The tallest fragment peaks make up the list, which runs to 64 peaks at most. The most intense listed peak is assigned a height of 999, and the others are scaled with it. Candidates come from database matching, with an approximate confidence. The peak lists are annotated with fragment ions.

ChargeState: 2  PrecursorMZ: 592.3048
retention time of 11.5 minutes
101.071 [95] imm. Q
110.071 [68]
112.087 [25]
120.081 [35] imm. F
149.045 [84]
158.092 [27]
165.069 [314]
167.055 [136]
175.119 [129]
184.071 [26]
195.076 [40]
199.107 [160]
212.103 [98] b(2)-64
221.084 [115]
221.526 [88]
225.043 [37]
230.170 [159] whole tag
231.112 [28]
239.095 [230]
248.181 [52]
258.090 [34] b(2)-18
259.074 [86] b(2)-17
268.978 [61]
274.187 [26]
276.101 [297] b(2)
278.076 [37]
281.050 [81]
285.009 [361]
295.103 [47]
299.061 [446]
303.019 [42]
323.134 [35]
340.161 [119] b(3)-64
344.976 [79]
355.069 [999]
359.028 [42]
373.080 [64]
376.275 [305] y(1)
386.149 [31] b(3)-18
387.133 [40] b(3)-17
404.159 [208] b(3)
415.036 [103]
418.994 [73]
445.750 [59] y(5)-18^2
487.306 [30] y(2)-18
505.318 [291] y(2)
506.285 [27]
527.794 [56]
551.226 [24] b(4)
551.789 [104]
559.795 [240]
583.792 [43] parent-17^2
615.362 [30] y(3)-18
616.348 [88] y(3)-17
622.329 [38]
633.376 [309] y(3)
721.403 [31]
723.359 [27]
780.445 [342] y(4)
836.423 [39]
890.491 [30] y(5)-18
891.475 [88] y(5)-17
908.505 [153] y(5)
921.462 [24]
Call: M(ox)QQFQEK(tmt)
How sure: very strong, 99%
Modifications: oxidation on M1 and a TMT 6/10/11-plex tag on K7 | Chemical formula: C48[13C]4H83N12[15N]O16S | Intensity explained: 39% | Cleavages seen: 5 of 6 | Protein's organism: Oceanidesulfovibrio marinus | Precursor neutral mass: 1182.595 Da

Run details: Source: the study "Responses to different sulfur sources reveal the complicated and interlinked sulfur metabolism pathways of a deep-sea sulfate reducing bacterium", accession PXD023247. Taxonomy: Oceanidesulfovibrio marinus. Conditions of this sample: run type: fraction series; strain: CS1; material: cells. Digestion: trypsin. The peptide ions were fragmented by HCD; the mass spectrometer was Q Exactive Plus.